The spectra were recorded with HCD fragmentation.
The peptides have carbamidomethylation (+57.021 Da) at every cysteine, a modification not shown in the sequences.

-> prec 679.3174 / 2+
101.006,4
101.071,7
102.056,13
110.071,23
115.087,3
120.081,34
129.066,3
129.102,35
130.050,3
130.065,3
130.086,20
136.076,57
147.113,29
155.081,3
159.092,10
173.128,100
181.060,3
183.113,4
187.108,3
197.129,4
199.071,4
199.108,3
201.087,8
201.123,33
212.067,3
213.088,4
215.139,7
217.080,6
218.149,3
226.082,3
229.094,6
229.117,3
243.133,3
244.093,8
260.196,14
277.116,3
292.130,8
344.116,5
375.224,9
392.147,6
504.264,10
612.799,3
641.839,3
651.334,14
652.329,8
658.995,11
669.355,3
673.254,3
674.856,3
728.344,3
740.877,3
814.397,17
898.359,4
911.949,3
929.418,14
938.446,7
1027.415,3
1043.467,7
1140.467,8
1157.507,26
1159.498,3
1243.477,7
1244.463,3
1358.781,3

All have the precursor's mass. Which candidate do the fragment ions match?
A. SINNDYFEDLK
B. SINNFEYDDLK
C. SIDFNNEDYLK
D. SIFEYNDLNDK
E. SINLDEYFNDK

A. Ion types: b and y; matched: 10 for A, 7 for B, 4 for C, 3 for D and 4 for E.

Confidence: 0.99
Peaks accounted for:
- imm(E), 102.056
- imm(F), 120.081
- y1-H2O, 129.102
- y1-NH3, 130.086
- imm(Y), 136.076
- y1, 147.113
- a2, 173.128
- b2-H2O, 183.113
- b2, 201.123
- internal NN, 229.094
- internal DL, 229.117
- y2, 260.196
- internal FE, 277.116
- y3, 375.224
- internal FED, 392.147
- y4, 504.264
- y5, 651.334
- y6, 814.397
- y7, 929.418
- y8, 1043.467
- y9, 1157.507